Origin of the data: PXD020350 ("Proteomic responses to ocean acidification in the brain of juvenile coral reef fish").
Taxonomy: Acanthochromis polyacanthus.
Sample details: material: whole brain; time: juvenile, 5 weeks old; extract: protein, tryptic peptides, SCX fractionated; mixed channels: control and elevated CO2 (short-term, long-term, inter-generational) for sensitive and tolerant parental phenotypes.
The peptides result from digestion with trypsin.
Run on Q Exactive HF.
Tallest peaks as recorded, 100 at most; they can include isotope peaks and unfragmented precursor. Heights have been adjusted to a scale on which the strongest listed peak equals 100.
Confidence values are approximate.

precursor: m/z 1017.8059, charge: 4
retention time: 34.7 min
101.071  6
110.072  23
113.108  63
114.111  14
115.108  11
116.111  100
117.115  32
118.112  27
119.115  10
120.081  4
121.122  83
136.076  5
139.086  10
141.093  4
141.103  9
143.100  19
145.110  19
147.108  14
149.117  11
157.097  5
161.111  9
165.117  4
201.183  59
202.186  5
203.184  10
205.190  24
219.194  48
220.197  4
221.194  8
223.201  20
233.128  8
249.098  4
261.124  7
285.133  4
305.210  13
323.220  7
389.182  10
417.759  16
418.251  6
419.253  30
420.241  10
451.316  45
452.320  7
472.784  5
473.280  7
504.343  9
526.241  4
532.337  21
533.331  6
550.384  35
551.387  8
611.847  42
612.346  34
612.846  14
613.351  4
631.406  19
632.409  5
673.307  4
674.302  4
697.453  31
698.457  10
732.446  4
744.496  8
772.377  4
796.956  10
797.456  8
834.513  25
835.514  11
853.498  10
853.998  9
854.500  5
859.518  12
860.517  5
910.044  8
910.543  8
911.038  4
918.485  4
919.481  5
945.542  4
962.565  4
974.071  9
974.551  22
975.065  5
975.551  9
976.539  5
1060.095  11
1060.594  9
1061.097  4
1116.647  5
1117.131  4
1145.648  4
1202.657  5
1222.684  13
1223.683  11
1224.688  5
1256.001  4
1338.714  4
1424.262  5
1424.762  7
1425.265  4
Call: (+304.21)-NIVLDDGK(+304.21)EILQGDLGNTVQDPYQHFVK(+304.21)
ID confidence: very high
PTMs: an iTRAQ 8-plex tag on the N-terminus, an iTRAQ 8-plex tag on K8 and an iTRAQ 8-plex tag on K28
Calculated monoisotopic mass: 4067.2096 Da
Bond coverage: 18 of 27
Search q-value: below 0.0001
Neutral mass: 4067.194 Da
Stretches of unproven order: G7-E9, G13-D14, G16-D21, P22-Y23
Annotation: 101.07 -> immonium Q; 110.07 -> immonium H; 113.11 -> reporter ion; 114.11 -> reporter ion; 115.11 -> reporter ion; 116.11 -> reporter ion; 117.12 -> reporter ion; 118.11 -> reporter ion; 119.12 -> reporter ion; 121.12 -> reporter ion; 136.08 -> immonium Y; 233.13 -> internal PY-CO; 261.12 -> internal PY; 285.13 -> internal HF; 305.21 -> intact tag; 389.18 -> internal PYQ; 417.76 -> y4++; 419.25 -> b1; 451.32 -> y1; 452.32 -> y1 isotope; 473.28 -> y5-NH3++; 504.34 -> a2; 526.24 -> internal PYQH; 532.34 -> b2; 550.38 -> y2; 551.39 -> y2 isotope; 611.85 -> y7++; 612.35 -> y7++ isotope; 612.85 -> y7++ 2nd isotope; 613.35 -> y7++ 3rd isotope; 631.41 -> b3; 632.41 -> b3 isotope; 673.31 -> internal PYQHF; 697.45 -> y3; 698.46 -> y3 isotope; 744.50 -> b4; 772.38 -> internal PYQHFV; 796.96 -> b9++; 797.46 -> b9++ isotope; 834.51 -> y4; 835.51 -> y4 isotope; 853.50 -> b10++; 854.00 -> b10++ isotope; 854.50 -> b10++ 2nd isotope; 859.52 -> b5; 860.52 -> b5 isotope; 910.04 -> b11++; 910.54 -> b11++ isotope; 911.04 -> b11++ 2nd isotope; 945.54 -> y5-NH3; 962.57 -> y5; 974.07 -> b12++; 974.55 -> b6; 975.55 -> b6 isotope; 1060.10 -> b14++; 1060.59 -> b14++ isotope; 1061.10 -> b14++ 2nd isotope; 1116.65 -> b15++; 1222.68 -> y7; 1223.68 -> y7 isotope; 1224.69 -> y7 2nd isotope